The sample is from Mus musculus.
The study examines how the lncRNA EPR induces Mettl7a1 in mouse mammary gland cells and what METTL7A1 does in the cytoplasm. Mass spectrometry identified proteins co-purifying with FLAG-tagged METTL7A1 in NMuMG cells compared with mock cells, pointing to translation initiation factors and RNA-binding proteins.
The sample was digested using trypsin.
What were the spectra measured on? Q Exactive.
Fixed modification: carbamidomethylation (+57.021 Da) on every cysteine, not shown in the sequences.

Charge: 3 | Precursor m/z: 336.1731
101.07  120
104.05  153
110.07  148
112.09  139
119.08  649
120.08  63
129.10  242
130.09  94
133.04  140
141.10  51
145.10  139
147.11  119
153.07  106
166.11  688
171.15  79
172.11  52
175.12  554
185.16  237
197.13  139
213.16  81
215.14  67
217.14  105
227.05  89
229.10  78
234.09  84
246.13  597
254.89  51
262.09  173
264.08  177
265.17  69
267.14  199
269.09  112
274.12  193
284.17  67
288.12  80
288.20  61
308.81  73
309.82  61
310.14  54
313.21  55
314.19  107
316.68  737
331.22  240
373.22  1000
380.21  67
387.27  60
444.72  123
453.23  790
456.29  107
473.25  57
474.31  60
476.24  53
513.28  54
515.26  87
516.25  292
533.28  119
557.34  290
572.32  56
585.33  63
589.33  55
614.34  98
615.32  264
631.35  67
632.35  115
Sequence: TCIVSDRR
How sure: 0.99
Precursor mass error: -5.0 ppm; Intensity explained: 62%; Backbone bonds with an ion: 6 of 7; Source protein: Kinesin-like protein KIF23 (Kif23, E9Q5G3); Location: 759-766; Organism: Mus musculus
Assigned peaks:
373.22,y6^2
453.23,y7^2
316.68,y5^2
166.11,y2^2
246.13,internal CI-CO
175.12,y1
516.25,y4-NH3
615.32,y5-NH3
331.22,y2
185.16,internal IV-CO
267.14,y4^2
274.12,internal CI
262.09,b2
133.04,immonium C(cam)
112.09,immonium R-NH3
444.72,y7-NH3^2
533.28,y4
632.35,y5
314.19,y2-NH3
614.34,y5-H2O
234.09,a2
213.16,internal IV
313.21,y2-H2O